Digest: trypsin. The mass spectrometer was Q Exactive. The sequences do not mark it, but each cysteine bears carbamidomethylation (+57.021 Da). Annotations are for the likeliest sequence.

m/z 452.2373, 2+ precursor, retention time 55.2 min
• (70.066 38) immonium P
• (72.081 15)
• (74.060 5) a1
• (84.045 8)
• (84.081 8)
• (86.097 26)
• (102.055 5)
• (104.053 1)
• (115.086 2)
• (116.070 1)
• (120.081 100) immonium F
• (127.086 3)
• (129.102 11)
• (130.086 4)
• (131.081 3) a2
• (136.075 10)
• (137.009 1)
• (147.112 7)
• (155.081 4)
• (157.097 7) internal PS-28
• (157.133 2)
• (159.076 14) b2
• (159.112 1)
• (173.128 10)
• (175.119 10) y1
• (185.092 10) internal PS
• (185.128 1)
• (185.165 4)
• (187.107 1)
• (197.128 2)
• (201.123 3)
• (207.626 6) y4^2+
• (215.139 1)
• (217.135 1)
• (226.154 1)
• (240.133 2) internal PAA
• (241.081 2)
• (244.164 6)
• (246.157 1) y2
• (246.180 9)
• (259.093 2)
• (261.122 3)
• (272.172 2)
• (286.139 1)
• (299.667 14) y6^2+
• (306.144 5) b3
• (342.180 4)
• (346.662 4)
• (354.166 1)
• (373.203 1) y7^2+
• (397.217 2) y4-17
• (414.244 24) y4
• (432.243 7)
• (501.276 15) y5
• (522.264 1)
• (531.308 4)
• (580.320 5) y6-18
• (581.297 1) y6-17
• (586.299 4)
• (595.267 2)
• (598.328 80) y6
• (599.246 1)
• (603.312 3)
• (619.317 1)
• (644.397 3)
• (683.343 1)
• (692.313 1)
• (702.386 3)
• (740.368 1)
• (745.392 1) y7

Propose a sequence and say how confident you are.
TGFPSPAAR
Estimated confidence: 99%

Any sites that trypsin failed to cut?
The peptide contains none.

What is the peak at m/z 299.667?
m/z 299.667 is y6^2+: the last 6 residues (PSPAAR), charge 2+.

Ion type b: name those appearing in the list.
b2 and b3.

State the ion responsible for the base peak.
It is immonium F at m/z 120.081: the immonium ion of phenylalanine.